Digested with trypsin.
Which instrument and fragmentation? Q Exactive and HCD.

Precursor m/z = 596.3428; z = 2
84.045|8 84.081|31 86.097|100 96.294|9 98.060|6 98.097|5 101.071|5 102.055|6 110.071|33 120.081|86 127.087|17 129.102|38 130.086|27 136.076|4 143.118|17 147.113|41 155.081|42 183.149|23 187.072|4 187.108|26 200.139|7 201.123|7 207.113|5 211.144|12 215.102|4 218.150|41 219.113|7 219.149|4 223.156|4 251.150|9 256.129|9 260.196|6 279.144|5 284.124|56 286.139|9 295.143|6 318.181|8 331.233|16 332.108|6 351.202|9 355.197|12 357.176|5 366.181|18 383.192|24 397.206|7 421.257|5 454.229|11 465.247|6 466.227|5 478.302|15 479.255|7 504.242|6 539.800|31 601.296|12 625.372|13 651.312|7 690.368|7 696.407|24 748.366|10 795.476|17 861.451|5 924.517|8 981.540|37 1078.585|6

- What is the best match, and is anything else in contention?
  LPGEVAFFIAK, probability 0.99

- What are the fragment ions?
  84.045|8 [immonium E-H2O] 84.081|31 [immonium K-NH3] 86.097|100 [immonium L/I] 96.294|9 [?] 98.060|6 [?] 98.097|5 [?] 101.071|5 [?] 102.055|6 [immonium E] 110.071|33 [?] 120.081|86 [immonium F] 127.087|17 [int PG-CO] 129.102|38 [y1-H2O] 130.086|27 [y1-NH3] 136.076|4 [?] 143.118|17 [?] 147.113|41 [y1] 155.081|42 [int PG] 183.149|23 [a2] 187.072|4 [int GE] 187.108|26 [?] 200.139|7 [y2-H2O] 201.123|7 [y2-NH3] 207.113|5 [?] 211.144|12 [b2] 215.102|4 [?] 218.150|41 [y2] 219.113|7 [int AF] 219.149|4 [?] 223.156|4 [?] 251.150|9 [?] 256.129|9 [?] 260.196|6 [?] 279.144|5 [?] 284.124|56 [int PGE] 286.139|9 [int GEV] 295.143|6 [int FF] 318.181|8 [int VAF] 331.233|16 [y3] 332.108|6 [?] 351.202|9 [?] 355.197|12 [?] 357.176|5 [int GEVA] 366.181|18 [int AFF] 383.192|24 [int PGEV] 397.206|7 [b4] 421.257|5 [?] 454.229|11 [int PGEVA] 465.247|6 [int VAFF] 466.227|5 [?] 478.302|15 [y4] 479.255|7 [?] 504.242|6 [?] 539.800|31 [y10^2+] 601.296|12 [int PGEVAF] 625.372|13 [y5] 651.312|7 [?] 690.368|7 [?] 696.407|24 [y6] 748.366|10 [?] 795.476|17 [y7] 861.451|5 [b8] 924.517|8 [y8] 981.540|37 [y9] 1078.585|6 [y10]

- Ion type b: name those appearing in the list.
  b2, b4 and b8.